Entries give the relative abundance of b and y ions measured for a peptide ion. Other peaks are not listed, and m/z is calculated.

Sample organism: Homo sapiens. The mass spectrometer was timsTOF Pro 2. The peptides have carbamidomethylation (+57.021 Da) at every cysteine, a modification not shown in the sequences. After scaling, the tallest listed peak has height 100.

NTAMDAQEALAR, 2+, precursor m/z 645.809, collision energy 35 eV
    246.156 / 67 (y2)
    287.135 / 22 (b3)
    359.240 / 40 (y3)
    430.277 / 45 (y4)
    533.202 / 28 (b5)
    559.320 / 30 (y5)
    604.240 / 31 (b6)
    687.378 / 49 (y6)
    758.416 / 24 (y7)
    873.442 / 100 (y8)
    1004.483 / 68 (y9)
    1075.520 / 29 (y10)

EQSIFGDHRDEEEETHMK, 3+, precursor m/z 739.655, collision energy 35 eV
    258.108 / 38 (b2)
    345.140 / 55 (b3)
    458.225 / 29 (b4)
    516.260 / 33 (y4)
    535.754 / 100 (b9(2+))
    645.302 / 35 (y5)
    720.812 / 54 (y11(2+))
    722.310 / 51 (b12(2+))
    777.341 / 11 (b7)
    806.836 / 49 (y13(2+))
    851.353 / 54 (b14(2+))
    880.371 / 75 (y14(2+))
    936.913 / 49 (y15(2+))
    970.406 / 12 (b16(2+))
    980.429 / 61 (y16(2+))
    1032.430 / 26 (y8)
    1044.458 / 42 (y17(2+))
    1147.457 / 30 (y9)

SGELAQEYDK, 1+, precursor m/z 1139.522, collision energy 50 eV
    425.203 / 74 (y3)
    458.225 / 95 (b5)
    554.246 / 50 (y4)
    586.283 / 100 (b6)
    682.304 / 34 (y5)
    715.326 / 95 (b7)
    993.416 / 72 (b9)

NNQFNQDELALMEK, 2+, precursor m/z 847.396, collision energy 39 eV
    229.093 / 74 (b2)
    357.152 / 89 (b3)
    407.196 / 100 (y3)
    504.220 / 25 (b4)
    520.280 / 69 (y4)
    618.263 / 80 (b5)
    704.401 / 66 (y6)
    833.444 / 86 (y7)
    948.471 / 38 (y8)
    990.391 / 60 (b8)
    1076.529 / 66 (y9)
    1174.512 / 69 (b10)
    1190.572 / 43 (y10)
    1337.641 / 60 (y11)

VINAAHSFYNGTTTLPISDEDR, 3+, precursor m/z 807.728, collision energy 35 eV
    327.203 / 32 (b3)
    416.196 / 73 (y7(2+))
    419.188 / 100 (y3)
    472.738 / 24 (y8(2+))
    523.262 / 38 (y9(2+))
    534.215 / 54 (y4)
    587.786 / 47 (b11(2+))
    606.336 / 18 (b6)
    621.247 / 92 (y5)
    624.309 / 8 (y11(2+))
    638.309 / 73 (b12(2+))
    688.833 / 8 (b13(2+))
    693.368 / 39 (b7)
    734.332 / 29 (y6)
    831.384 / 83 (y7)
    840.436 / 8 (b8)
    944.468 / 57 (y8)
    944.484 / 9 (b18(2+))
    1045.516 / 88 (y9)
    1117.542 / 19 (b10)
    1146.564 / 42 (y10)
    1174.564 / 28 (b11)
    1376.659 / 25 (b13)
    1477.707 / 34 (b14)